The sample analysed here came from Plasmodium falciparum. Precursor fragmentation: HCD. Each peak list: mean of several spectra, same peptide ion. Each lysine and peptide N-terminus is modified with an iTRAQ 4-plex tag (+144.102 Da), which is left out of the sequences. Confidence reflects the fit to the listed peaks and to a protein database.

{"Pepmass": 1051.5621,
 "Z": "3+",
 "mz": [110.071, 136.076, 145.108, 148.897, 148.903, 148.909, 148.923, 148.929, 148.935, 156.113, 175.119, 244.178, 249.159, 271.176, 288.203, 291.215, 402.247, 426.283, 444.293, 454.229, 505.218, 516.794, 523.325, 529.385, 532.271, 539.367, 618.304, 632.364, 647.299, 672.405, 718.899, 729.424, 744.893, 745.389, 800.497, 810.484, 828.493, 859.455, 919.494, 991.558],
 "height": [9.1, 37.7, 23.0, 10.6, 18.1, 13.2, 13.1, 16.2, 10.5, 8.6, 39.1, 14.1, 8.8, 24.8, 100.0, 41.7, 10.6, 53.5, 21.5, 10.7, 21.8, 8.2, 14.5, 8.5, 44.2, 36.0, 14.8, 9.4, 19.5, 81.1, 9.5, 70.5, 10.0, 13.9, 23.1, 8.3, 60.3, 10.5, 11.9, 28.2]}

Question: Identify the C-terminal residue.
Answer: Arginine (R)

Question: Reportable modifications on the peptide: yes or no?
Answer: Nope.

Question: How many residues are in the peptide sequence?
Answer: 25 amino acid residues.

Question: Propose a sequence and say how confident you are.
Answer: VLSLDGVYIANFLDVNNEIKDEDLR
Probability correct: 99%

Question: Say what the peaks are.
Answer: Y immonium at 136.076 | tag ion at 145.108 | y1 at 175.119 | b1 at 244.178 | y2-NH3 at 271.176 | y2 at 288.203 | b3-H2O at 426.283 | b3 at 444.293 | y7^2 at 516.794 | y4 at 532.271 | b4-H2O at 539.367 | y5 at 647.299 | b5 at 672.405 | b6 at 729.424 | y11^2 at 744.893 | y11^2 M+1 at 745.389 | a7 at 800.497 | b7-H2O at 810.484 | b7 at 828.493 | y6 at 919.494 | b8 at 991.558